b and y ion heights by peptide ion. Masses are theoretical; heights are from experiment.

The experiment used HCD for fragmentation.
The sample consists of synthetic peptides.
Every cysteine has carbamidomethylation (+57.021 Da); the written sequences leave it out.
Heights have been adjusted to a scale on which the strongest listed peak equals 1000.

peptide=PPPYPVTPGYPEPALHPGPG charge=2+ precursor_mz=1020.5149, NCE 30
> (173.092, 420) "y2"
> (195.113, 150) "b2"
> (230.114, 190) "y3"
> (292.166, 10) "b3"
> (327.166, 1000) "y4"
> (455.229, 340) "b4"
> (464.225, 180) "y5"
> (552.282, 20) "b5"
> (577.309, 30) "y6"
> (644.820, 40) "y13^2"
> (648.346, 30) "y7"
> (651.350, 80) "b6"
> (695.344, 30) "y14^2"
> (745.399, 190) "y8"
> (752.398, 130) "b7"
> (793.404, 60) "y16^2"
> (849.451, 20) "b8"
> (857.435, 150) "b16^2"
> (874.442, 10) "y9"
> (874.936, 10) "y17^2"
> (905.962, 20) "b17^2"
> (906.472, 60) "b9"
> (923.462, 70) "y18^2"
> (934.473, 60) "b18^2"
> (971.495, 160) "y10"
> (971.989, 480) "y19^2"
> (1069.535, 120) "b10"
> (1134.558, 10) "y11"
> (1191.579, 30) "y12"
> (1288.632, 240) "y13"
> (1295.631, 110) "b12"
> (1389.680, 50) "y14"
> (1392.683, 10) "b13"
> (1463.721, 40) "b14"
> (1488.748, 20) "y15"
> (1576.805, 100) "b15"
> (1585.801, 120) "y16"
> (1713.864, 100) "b16"
> (1748.864, 10) "y17"
> (1845.917, 40) "y18"

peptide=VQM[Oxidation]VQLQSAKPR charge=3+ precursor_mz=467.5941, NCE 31
> (175.119, 333) "y1"
> (228.134, 718) "b2"
> (272.172, 539) "y2"
> (279.672, 141) "y5^2"
> (343.701, 115) "y6^2"
> (375.170, 461) "b3"
> (400.243, 244) "y7^2"
> (464.272, 410) "y8^2"
> (471.304, 282) "y4"
> (474.238, 90) "b4"
> (513.806, 628) "y9^2"
> (558.336, 1000) "y5"
> (587.324, 846) "y10^2"
> (651.353, 141) "y11^2"
> (686.394, 654) "y6"
> (715.381, 90) "b6"
> (799.478, 539) "y7"
> (927.537, 385) "y8"
> (1026.605, 90) "y9"

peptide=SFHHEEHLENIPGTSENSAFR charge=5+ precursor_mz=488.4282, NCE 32
> (175.119, 170) "y1"
> (235.108, 10) "b2"
> (322.187, 420) "y2"
> (372.167, 120) "b3"
> (382.837, 20) "b9^3"
> (393.224, 240) "y3"
> (420.851, 20) "b10^3"
> (452.688, 210) "b7^2"
> (480.257, 260) "y4"
> (509.226, 190) "b4"
> (533.252, 110) "y10^2"
> (573.752, 290) "b9^2"
> (594.299, 190) "y5"
> (630.773, 1000) "b10^2"
> (638.268, 60) "b5"
> (687.315, 220) "b11^2"
> (706.315, 50) "b19^3"
> (723.342, 50) "y6"
> (764.352, 20) "b13^2"
> (767.311, 60) "b6"
> (810.374, 70) "y7"
> (904.370, 70) "b7"
> (911.422, 30) "y8"
> (968.443, 100) "y9"
> (1017.454, 20) "b8"
> (1146.496, 20) "b9"
> (1260.539, 20) "b10"
> (1373.623, 30) "b11"

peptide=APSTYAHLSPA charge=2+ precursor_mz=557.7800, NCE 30
> (169.097, 170) "b2"
> (187.108, 1000) "y2"
> (256.129, 50) "b3"
> (274.140, 170) "y3"
> (357.177, 20) "b4"
> (364.672, 20) "b7^2"
> (421.214, 30) "b8^2"
> (464.730, 50) "b9^2"
> (513.256, 110) "b10^2"
> (520.240, 30) "b5"
> (522.261, 330) "y10^2"
> (524.283, 40) "y5"
> (591.277, 30) "b6"
> (595.320, 50) "y6"
> (728.336, 70) "b7"
> (758.383, 30) "y7"
> (841.420, 100) "b8"
> (859.431, 70) "y8"
> (928.452, 300) "b9"
> (946.463, 210) "y9"
> (1043.516, 20) "y10"

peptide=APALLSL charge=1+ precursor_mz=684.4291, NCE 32
> (169.097, 410) "b2"
> (219.134, 130) "y2"
> (240.134, 780) "b3"
> (332.218, 40) "y3"
> (353.218, 1000) "b4"
> (466.302, 450) "b5"
> (553.334, 100) "b6"
> (613.392, 60) "y6"

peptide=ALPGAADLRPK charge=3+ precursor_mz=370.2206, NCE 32
> (147.113, 110) "y1"
> (185.128, 240) "b2"
> (244.166, 220) "y2"
> (257.179, 540) "y4^2"
> (350.211, 110) "y6^2"
> (385.730, 50) "y7^2"
> (400.267, 170) "y3"
> (414.240, 100) "y8^2"
> (462.767, 170) "y9^2"
> (513.351, 1000) "y4"
> (628.378, 350) "y5"
> (699.415, 400) "y6"
> (770.452, 240) "y7"
> (827.473, 900) "y8"